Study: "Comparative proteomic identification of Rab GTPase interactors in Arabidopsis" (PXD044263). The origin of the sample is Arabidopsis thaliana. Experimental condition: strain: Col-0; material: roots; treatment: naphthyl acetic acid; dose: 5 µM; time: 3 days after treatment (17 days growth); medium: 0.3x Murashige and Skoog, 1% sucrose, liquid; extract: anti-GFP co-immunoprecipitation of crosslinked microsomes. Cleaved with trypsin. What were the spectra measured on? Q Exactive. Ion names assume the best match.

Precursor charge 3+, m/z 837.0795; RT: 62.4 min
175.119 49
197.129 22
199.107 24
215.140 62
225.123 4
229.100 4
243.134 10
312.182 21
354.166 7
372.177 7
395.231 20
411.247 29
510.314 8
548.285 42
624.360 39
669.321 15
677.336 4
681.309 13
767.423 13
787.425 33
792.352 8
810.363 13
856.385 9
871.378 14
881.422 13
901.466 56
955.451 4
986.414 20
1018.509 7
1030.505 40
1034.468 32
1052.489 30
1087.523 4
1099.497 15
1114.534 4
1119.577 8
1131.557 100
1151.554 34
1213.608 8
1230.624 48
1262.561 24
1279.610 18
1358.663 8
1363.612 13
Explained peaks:
175.119 → y1
215.140 → a2
225.123 → b2-H2O
243.134 → b2
312.182 → y2
354.166 → b3-H2O
372.177 → b3
411.247 → y3
510.314 → y4
624.360 → y5
677.336 → b6-H2O
787.425 → y6
881.422 → b7
901.466 → y7
1030.505 → y8
1034.468 → b9-H2O
1052.489 → b9
1114.534 → y9-NH3
1131.557 → y9
1151.554 → b10
1213.608 → y10-NH3
1230.624 → y10
1279.610 → b11
1358.663 → y11
Sequence: EIEVSHWGNVQVTENYNVVHR - 99%
Chemical formula: C110H165N33O35; Calculated mass: 2508.2146 Da; Precursor error: +0.8 ppm; Measured neutral mass: 2508.217 Da; Order not shown by the fragments: E1-I2, V4-W7, G8-N9